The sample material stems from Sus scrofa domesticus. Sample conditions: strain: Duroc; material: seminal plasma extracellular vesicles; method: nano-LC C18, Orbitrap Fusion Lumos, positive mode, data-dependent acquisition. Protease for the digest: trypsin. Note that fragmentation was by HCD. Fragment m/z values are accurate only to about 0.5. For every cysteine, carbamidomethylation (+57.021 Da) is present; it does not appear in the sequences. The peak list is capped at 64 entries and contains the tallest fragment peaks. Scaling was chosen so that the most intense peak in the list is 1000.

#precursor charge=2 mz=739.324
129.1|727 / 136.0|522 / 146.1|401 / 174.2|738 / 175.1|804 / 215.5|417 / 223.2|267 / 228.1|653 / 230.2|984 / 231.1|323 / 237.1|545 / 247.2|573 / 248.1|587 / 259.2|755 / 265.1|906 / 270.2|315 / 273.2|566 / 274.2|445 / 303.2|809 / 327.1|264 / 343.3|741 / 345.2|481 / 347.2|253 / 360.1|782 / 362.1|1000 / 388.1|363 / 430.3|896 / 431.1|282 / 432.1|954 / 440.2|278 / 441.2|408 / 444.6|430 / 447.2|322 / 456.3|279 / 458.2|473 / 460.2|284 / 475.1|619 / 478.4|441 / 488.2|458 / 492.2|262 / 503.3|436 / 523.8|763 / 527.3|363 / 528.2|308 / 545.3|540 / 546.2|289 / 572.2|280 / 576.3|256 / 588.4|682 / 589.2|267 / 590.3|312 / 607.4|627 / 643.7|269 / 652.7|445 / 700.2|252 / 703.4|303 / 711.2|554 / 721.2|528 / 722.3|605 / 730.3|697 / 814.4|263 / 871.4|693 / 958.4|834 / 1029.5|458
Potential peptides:
1. (+42.01)-MEEASGGGGDDRVR	0.99
Monoisotopic mass: 1476.6263 Da
Explained intensity: 27%
Bonds covered: 8 of 13
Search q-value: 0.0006
Explained peaks: 146.1 a1 | 174.2 b1 | 175.1 y1 | 303.2 b2 | 430.3 y3 | 431.1 y3 isotope | 432.1 b3 | 503.3 b4 | 523.8 y11²⁺ | 545.3 y4 | 572.2 b5-H2O | 588.4 y12²⁺ | 590.3 b5 | 730.3 prec-H2O²⁺ | 814.4 y8-NH3